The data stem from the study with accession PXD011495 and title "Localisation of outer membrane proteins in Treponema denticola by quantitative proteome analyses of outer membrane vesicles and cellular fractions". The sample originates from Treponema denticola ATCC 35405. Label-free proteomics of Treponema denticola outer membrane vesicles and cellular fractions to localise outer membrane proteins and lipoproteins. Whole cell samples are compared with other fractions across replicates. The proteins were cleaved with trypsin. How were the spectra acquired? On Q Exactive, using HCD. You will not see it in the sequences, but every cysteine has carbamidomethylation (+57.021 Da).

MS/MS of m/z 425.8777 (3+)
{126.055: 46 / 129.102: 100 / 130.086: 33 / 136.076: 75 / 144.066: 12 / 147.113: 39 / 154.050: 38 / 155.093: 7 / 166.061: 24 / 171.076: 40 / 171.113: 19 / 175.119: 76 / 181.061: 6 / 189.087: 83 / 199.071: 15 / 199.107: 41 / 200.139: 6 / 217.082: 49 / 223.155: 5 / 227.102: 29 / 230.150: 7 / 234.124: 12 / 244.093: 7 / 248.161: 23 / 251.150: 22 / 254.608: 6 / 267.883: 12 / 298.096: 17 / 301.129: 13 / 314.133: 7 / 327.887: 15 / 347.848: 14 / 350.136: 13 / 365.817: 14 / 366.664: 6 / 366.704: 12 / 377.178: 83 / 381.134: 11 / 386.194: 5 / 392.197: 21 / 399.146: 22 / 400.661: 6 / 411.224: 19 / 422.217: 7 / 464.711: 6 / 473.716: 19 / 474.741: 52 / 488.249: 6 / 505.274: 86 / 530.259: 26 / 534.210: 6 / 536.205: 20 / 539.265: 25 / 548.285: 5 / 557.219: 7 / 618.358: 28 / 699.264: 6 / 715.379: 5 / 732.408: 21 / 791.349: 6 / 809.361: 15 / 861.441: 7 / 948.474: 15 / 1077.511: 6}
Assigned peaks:
505.274	y4
377.178	y3
175.119	y1
474.741	y8++
199.107	b2
618.358	y5
530.259	y9-H2O++
539.265	y9++
392.197	y10+++
171.113	a2
948.474	y8
366.704	y6++
861.441	y7
557.219	PESEN internal
314.133	PES internal
422.217	y7-H2O++
488.249	y4-NH3
1077.511	y9
715.379	y6-NH3
Proposed peptide: TPESENIKSDR [99%]
Modifications: none | Elemental formula: C51H86N16O22 | Precursor mass error: +0.8 ppm | Explained intensity: 36% | Cleavages seen: 9 of 10 | Protein's organism: Treponema denticola | Observed mass: 1274.611 Da | Order not fixed by the main ion series: S9-D10